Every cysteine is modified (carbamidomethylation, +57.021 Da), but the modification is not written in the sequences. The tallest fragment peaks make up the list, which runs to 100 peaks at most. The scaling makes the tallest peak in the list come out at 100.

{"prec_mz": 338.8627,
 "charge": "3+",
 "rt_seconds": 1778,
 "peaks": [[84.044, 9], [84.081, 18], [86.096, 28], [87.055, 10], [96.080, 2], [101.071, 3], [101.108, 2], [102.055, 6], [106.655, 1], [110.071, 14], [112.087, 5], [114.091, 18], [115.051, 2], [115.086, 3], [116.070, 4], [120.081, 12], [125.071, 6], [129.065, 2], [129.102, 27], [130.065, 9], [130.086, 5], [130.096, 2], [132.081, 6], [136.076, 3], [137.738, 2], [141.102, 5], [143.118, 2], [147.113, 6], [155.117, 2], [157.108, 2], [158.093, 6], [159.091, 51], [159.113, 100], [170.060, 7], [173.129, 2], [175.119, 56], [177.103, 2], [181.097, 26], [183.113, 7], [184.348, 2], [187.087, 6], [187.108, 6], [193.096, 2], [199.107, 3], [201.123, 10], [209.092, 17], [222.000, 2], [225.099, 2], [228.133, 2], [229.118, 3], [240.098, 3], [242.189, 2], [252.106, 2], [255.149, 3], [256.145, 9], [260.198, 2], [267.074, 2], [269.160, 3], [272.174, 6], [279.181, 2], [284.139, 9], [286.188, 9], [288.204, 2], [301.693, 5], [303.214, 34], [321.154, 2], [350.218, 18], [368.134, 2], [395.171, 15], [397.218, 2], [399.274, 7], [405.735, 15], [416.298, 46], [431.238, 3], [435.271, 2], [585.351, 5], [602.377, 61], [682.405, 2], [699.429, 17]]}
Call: SVEPWLKR (prob. 0.99)
Modifications: none | Monoisotopic mass: 1013.5658 Da | Backbone bonds with an ion: 6 of 7 | Protein: Succinate dehydrogenase [ubiquinone] iron-sulfur subunit, mitochondrial (TGME49_215280, A0A125YH79) | Protein positions: 193-200 | Organism: Toxoplasma gondii | Order not shown by the fragments: S1-V2
Ion assignments:
Imm-E-H2O: 84.04
Imm-K-NH3: 84.08
Imm-L/I: 86.10
Imm-K: 101.11
Imm-E: 102.06
Imm-R-NH3: 112.09
y1-H2O: 157.11
y1-NH3: 158.09
Imm-W: 159.09
a2: 159.11
y1: 175.12
b2: 187.11
internal-VE-CO: 201.12
internal-VE: 229.12
internal-LK: 242.19
internal-PW-CO: 256.15
internal-PW: 284.14
y2-NH3: 286.19
y4 2+: 301.69
y2: 303.21
y5 2+: 350.22
y3-NH3: 399.27
y6-H2O 2+: 405.74
y3: 416.30
y4-NH3: 585.35
y4: 602.38
y5-NH3: 682.41
y5: 699.43

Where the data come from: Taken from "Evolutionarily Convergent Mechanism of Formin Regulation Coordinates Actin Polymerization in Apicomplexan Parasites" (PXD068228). The biological source of the sample is Toxoplasma gondii ME49. Protein digestion was performed with trypsin. Analysis was carried out on Orbitrap Eclipse.